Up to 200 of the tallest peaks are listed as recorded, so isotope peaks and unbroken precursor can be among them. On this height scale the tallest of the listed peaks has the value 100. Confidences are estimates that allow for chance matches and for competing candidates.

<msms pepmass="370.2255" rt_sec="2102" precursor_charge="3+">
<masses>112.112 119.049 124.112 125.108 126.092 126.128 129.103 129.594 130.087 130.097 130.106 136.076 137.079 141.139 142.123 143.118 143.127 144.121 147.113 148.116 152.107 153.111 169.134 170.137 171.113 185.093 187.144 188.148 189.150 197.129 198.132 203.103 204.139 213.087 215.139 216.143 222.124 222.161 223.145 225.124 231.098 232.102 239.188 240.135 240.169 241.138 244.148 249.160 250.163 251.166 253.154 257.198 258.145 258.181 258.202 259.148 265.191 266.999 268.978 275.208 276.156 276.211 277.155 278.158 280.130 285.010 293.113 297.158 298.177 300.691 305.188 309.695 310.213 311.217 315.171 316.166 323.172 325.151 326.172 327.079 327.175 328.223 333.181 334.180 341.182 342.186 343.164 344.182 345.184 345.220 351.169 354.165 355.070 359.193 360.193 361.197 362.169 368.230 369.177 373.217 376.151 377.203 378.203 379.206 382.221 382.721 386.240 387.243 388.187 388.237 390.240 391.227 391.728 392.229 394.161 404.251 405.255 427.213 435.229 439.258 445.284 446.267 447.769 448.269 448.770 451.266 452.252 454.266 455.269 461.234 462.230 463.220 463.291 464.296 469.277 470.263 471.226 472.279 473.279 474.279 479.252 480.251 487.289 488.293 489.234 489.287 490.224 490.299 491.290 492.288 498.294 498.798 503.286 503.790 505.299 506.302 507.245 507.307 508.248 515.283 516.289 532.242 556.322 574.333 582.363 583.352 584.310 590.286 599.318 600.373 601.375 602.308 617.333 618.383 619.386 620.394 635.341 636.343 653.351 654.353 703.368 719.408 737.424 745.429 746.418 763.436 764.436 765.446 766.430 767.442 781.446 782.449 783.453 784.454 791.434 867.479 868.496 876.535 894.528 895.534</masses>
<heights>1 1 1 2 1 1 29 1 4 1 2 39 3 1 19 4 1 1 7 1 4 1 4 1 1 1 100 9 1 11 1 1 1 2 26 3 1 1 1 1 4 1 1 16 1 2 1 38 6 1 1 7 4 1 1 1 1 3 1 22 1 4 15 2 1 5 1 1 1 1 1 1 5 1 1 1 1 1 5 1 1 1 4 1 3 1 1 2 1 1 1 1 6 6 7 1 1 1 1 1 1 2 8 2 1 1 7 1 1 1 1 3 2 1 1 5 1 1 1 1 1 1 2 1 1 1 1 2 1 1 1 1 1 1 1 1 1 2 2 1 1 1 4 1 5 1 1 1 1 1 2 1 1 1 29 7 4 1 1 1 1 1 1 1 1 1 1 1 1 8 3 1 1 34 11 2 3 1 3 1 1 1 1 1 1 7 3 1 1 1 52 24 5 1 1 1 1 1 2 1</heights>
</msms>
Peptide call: ITLYLTEKK
Reliability: high
Next best: n/a
Elemental formula: C52H89N11O15 | Calculated mass: 1107.6540 Da | Error: +0.6 ppm | Cleavages seen: 8 of 8 | Observed mass: 1107.655 Da | Order not fixed by the main ion series: none
Fragment annotation:
mz,ion
147.113,y1
275.208,y2
404.251,y3
505.299,y4
253.154,y4 2+
618.383,y5
309.695,y5 2+
781.446,y6
391.227,y6 2+
894.528,y7
447.769,y7 2+
498.294,y8 2+
215.139,b2
328.223,b3
491.290,b4
129.103,y1-H2O
130.087,y1-NH3
257.198,y2-H2O
258.181,y2-NH3
129.594,y2-NH3 2+
386.240,y3-H2O
487.289,y4-H2O
244.148,y4-H2O 2+
600.373,y5-H2O
300.691,y5-H2O 2+
763.436,y6-H2O
382.221,y6-H2O 2+
439.258,y7-NH3 2+
489.287,y8-H2O 2+
197.129,b2-H2O
310.213,b3-H2O
187.144,a2
463.291,a4
203.103,int TE-CO
213.087,int TE-H2O
231.098,int TE
240.135,int EK-H2O
249.160,int LY-CO
258.145,int EK
277.155,int LY
326.172,int LTE-H2O
341.182,int TEK-H2O
344.182,int LTE
359.193,int TEK
360.193,int TLY-H2O
378.203,int TLY
390.240,int LYL
472.279,int LTEK
507.245,int YLTE
136.076,imm(Y)
130.097,y2-NH3 2+ iso1
137.079,imm(Y) iso1
148.116,y1 iso1
188.148,a2 iso1
189.150,a2 iso2
198.132,b2-H2O iso1
216.143,b2 iso1
232.102,int TE iso1
241.138,int EK-H2O iso1
250.163,int LY-CO iso1
251.166,int LY-CO iso2
258.202,y2-H2O iso1
259.148,int EK iso1
276.211,y2 iso1
278.158,int LY iso1
311.217,b3-H2O iso1
327.175,int LTE-H2O iso1
342.186,int TEK-H2O iso1
345.184,int LTE iso1
361.197,int TLY-H2O iso1
379.206,int TLY iso1
382.721,y6-H2O 2+ iso1
387.243,y3-H2O iso1
391.728,y6 2+ iso1
392.229,y6 2+ iso2
405.255,y3 iso1
448.269,y7 2+ iso1
448.770,y7 2+ iso2
464.296,a4 iso1
488.293,y4-H2O iso1
498.798,y8 2+ iso1
506.302,y4 iso1
507.307,y4 iso2
508.248,int YLTE iso1
601.375,y5-H2O iso1
619.386,y5 iso1
620.394,y5 iso2
764.436,y6-H2O iso1
765.446,y6-H2O iso2
782.449,y6 iso1
783.453,y6 iso2
784.454,y6 iso3
895.534,y7 iso1

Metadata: Organism(s): Homo sapiens. Proteolysis was carried out with trypsin. The data were collected using HCD fragmentation.